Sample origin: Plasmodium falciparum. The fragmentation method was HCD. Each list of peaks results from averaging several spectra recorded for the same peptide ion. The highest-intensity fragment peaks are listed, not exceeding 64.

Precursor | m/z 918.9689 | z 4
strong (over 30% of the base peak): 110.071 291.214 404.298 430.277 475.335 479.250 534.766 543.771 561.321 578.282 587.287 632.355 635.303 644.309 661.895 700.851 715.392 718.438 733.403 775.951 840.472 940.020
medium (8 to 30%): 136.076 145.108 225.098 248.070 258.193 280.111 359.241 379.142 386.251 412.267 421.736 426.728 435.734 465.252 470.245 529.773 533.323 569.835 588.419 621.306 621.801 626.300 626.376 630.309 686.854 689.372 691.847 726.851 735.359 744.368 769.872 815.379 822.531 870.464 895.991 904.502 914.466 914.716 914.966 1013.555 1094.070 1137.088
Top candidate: [iTRAQ4plex]-LTAMATHSESNLSC[Carbamidomethyl]FAQEDIAIC[Carbamidomethyl]RPHLAIK[iTRAQ4plex]
Match confidence: 99%
Theoretical neutral mass: 3671.8466 Da
Matched intensity: 90%
Cleavages seen: 27 of 29
Fragment matches:
  291.21 y1
  404.30 y2
  475.34 y3
  588.42 y4
  822.53 y6
  569.84 y8(2+)
  626.38 y9(2+)
  661.90 y10(2+)
  718.44 y11(2+)
  775.95 y12(2+)
  840.47 y13(2+)
  904.50 y14(2+)
  940.02 y15(2+)
  1013.56 y16(2+)
  1137.09 y18(2+)
  258.19 b1
  359.24 b2
  430.28 b3
  561.32 b4
  632.36 b5
  733.40 b6
  870.46 b7
  435.73 b7(2+)
  479.25 b8(2+)
  543.77 b9(2+)
  587.29 b10(2+)
  644.31 b11(2+)
  700.85 b12(2+)
  744.37 b13(2+)
  895.99 y14-NH3(2+)
  412.27 b3-H2O
  715.39 b6-H2O
  426.73 b7-H2O(2+)
  470.25 b8-H2O(2+)
  534.77 b9-H2O(2+)
  578.28 b10-H2O(2+)
  635.30 b11-H2O(2+)
  691.85 b12-H2O(2+)
  735.36 b13-H2O(2+)
  815.38 b14-H2O(2+)
  533.32 a4
  914.47 precursor-H2O(4+)
  914.72 precursor-NH3(4+)
  225.10 int HS
  248.07 int SC[Carbamidomethyl]
  379.14 int C[Carbamidomethyl]FA
  110.07 immonium H
  145.11 intact tag
  914.97 precursor-NH3(4+)+i